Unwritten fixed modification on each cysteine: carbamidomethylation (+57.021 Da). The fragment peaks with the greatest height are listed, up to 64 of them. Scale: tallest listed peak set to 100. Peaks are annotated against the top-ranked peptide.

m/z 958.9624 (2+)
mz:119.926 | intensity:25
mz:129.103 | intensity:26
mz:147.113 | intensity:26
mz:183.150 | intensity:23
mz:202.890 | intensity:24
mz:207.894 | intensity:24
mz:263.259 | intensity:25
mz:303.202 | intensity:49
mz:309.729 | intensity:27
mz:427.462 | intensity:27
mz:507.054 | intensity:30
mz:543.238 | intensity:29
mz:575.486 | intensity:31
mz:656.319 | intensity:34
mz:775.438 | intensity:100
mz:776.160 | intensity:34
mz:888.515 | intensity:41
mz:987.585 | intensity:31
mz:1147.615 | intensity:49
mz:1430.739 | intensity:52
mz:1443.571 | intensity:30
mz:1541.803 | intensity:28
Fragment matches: 147.11 y1; 303.20 y3; 775.44 y7; 888.52 y8; 987.59 y9; 1147.62 y10; 1430.74 y12; 129.10 y1-H2O; 543.24 int(PWCV); 656.32 int(PWCVL)
Candidate sequences:
* GGAEGDPWCVLPFEVVGK: 90%
Protein match: mannosyl-glycoprotein endo-beta-N-acetylglucosaminidase (Tb09.160.2050, Q38FI8)
Position in protein: 774-791
Protein's organism: Trypanosoma brucei
Neutral mass: 1915.910 Da

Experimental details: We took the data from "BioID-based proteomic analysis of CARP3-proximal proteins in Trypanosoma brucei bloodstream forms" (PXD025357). organism=Trypanosoma brucei. The sample was digested using trypsin. Run on Q Exactive. The software merged each recognised isotope cluster into one peak at charge 1.